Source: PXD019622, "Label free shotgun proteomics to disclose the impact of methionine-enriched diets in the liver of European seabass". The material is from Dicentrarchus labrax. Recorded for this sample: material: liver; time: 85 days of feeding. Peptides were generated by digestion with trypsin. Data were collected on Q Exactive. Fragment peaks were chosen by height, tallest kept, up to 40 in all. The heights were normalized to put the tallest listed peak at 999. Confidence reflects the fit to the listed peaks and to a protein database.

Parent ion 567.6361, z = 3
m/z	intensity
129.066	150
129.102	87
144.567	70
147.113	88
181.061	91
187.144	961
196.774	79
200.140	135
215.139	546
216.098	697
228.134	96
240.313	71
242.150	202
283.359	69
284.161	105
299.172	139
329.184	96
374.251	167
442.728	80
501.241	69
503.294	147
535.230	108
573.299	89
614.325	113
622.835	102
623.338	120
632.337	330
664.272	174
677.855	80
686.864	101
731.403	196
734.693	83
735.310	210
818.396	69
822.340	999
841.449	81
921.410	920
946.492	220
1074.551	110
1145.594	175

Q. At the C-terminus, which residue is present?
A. Lysine, written K.

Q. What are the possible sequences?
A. TNIQVAQSQVEEARK (prob. 0.99)

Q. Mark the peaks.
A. 129.102 (y1-H2O), 147.113 (y1), 216.098 (b2), 299.172 (internal-QVA), 329.184 (b3), 374.251 (y3), 503.294 (y4), 573.299 (y10 2+), 614.325 (y5-H2O), 622.835 (y11 2+), 623.338 (y11 2+ M+1), 632.337 (y5), 677.855 (y12-H2O 2+), 686.864 (y12 2+), 731.403 (y6), 841.449 (y7-H2O), 946.492 (y8), 1074.551 (y9), 1145.594 (y10)
Another precursor seems to contribute: TLVSAEEAC(+57.02)R, charge 2, m/z 568.27; its peaks: 215.139 (b2), 535.230 (y4), 664.272 (y5), 735.310 (y6), 822.340 (y7), 921.410 (y8)